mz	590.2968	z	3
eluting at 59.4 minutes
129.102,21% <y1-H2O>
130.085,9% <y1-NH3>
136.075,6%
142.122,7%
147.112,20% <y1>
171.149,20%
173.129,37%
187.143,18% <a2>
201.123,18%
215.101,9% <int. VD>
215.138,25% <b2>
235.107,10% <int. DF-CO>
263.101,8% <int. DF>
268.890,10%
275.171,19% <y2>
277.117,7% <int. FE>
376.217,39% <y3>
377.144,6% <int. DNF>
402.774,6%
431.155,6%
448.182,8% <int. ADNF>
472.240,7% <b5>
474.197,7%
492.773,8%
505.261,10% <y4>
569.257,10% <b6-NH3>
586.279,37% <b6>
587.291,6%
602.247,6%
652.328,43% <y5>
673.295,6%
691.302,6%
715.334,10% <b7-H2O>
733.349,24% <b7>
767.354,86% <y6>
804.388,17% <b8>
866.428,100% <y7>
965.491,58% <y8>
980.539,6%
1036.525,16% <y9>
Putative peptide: ITAADNFAVVDFETQK
Match probability: 99%
PTMs: none | Formula: C79H121N19O27 | Precursor error: +0.4 ppm | Share of listed intensity explained: 80% | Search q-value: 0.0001 | From protein: UBP3-associated protein BRE5 (BRE5, P53741) | Observed mass: 1767.869 Da | Order taken from the database: I1-T2, A3-D5

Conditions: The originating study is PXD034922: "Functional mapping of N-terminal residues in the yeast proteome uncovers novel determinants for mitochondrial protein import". The biological material was derived from Saccharomyces cerevisiae. Peptides were produced with trypsin as the protease. Run on Q Exactive, fragmented with HCD.